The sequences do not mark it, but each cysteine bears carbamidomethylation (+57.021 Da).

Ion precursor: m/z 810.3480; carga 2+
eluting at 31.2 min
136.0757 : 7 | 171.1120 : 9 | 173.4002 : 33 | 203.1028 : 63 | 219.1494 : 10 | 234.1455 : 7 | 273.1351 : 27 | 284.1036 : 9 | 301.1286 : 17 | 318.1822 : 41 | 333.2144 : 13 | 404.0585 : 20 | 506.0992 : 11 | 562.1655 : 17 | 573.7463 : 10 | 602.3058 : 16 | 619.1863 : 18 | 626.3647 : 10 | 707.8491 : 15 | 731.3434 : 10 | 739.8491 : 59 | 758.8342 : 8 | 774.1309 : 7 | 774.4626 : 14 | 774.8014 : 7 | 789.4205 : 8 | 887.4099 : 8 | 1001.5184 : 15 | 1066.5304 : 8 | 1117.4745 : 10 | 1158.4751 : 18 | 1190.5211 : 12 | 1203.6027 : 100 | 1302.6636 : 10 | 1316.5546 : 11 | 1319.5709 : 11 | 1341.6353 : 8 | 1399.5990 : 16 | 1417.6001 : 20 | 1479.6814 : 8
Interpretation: NWEGFCNHLSATPS
Confidence: 85%
Competing matches: none close
Formula: C70H98N20O23S; Calculated monoisotopic mass: 1618.6834 Da; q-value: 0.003; Species: Ferrimicrobium acidiphilum; Measured neutral mass: 1618.681 Da; Peptide ends: one end was not made by the enzyme; Stretches of unproven order: N1-W2, G4-L9, S10-A11, P13-S14
Matched peaks: 203.1028 (y2), 273.1351 (a2), 1417.6001 (b12), 1158.4751 (b9), 301.1286 (b2), 1399.5990 (b12-H2O), 1190.5211 (y11), 1319.5709 (y12), 1316.5546 (b11), 284.1036 (b2-NH3)

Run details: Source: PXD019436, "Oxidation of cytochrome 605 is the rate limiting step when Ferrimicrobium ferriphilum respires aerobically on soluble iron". Sample: Ferrimicrobium acidiphilum DSM 19497. The sample: run type: fraction series; strain: DSM 19497; material: cells; fraction: basic reverse phase fraction 10. Cleavage enzyme: trypsin. Spectra from Orbitrap Fusion, fragmentation method HCD.